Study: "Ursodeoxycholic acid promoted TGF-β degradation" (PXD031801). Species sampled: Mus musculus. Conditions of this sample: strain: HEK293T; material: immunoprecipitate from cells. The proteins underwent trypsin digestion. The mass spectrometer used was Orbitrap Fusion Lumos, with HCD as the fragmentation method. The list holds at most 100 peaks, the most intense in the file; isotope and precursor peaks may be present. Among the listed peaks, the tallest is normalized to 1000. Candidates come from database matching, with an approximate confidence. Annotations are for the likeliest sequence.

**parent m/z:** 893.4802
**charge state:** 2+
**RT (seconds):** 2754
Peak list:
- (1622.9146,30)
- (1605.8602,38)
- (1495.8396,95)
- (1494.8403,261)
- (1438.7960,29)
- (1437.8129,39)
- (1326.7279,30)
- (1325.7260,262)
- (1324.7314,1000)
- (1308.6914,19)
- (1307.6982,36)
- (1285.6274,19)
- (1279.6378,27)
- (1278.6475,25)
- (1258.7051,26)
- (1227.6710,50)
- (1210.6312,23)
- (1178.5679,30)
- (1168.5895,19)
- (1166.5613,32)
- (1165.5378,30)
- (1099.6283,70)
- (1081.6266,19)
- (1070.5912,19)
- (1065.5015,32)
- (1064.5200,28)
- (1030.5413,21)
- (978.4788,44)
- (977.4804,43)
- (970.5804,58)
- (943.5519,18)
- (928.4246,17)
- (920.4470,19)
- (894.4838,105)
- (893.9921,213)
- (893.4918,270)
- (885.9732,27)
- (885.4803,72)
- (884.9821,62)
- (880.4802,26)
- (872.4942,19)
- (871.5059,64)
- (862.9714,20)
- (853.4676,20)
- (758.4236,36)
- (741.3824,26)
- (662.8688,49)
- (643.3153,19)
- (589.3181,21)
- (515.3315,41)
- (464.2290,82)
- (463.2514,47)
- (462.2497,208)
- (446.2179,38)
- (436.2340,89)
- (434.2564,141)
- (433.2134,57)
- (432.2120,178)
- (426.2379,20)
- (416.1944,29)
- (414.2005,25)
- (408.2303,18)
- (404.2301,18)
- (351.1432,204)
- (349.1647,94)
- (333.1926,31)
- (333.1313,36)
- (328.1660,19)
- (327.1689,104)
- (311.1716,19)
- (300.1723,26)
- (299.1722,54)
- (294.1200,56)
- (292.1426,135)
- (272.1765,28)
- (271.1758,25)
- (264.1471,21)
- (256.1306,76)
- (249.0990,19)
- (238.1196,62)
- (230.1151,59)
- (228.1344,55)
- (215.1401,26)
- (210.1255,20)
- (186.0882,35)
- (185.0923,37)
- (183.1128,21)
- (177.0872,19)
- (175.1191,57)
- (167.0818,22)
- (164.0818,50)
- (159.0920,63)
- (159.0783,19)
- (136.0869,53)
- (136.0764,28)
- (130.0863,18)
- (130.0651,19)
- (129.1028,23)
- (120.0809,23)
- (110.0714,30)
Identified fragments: [(175.1191, "y1"), (515.3315, "y4"), (758.4236, "y6"), (871.5059, "y7"), (970.5804, "y8"), (1099.6283, "y9"), (1227.6710, "y10"), (1324.7314, "y11"), (662.8688, "y11²⁺"), (1437.8129, "y12"), (1494.8403, "y13"), (1622.9146, "y14"), (164.0818, "b1"), (292.1426, "b2"), (349.1647, "b3"), (462.2497, "b4"), (271.1758, "y2-NH3"), (741.3824, "y6-NH3"), (1081.6266, "y9-H2O"), (1210.6312, "y10-NH3"), (1307.6982, "y11-NH3"), (1605.8602, "y14-NH3"), (136.0869, "a1"), (264.1471, "a2"), (434.2564, "a4"), (884.9821, "precursor-NH3²⁺"), (893.4918, "precursor²⁺"), (186.0882, "internal QG"), (228.1344, "internal LN"), (299.1722, "internal QGL"), (110.0714, "imm. H"), (463.2514, "b4 isotope"), (885.4803, "precursor-NH3²⁺ isotope"), (893.9921, "precursor²⁺ isotope"), (1308.6914, "y11-NH3 isotope"), (1325.7260, "y11 isotope"), (1326.7279, "y11 2nd isotope"), (1495.8396, "y13 isotope")]
Proposed peptide: (+26)-HQGLPQEVLNENLLR (confidence 90%)
PTMs: an acetaldehyde adduct on the N-terminus
Calculated monoisotopic mass: 1784.9533 Da
Explained intensity: 62%
Bonds covered: 11 of 14
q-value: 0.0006
Precursor neutral mass: 1784.946 Da
Residues whose order the peaks leave open: N10-E11, N12-L14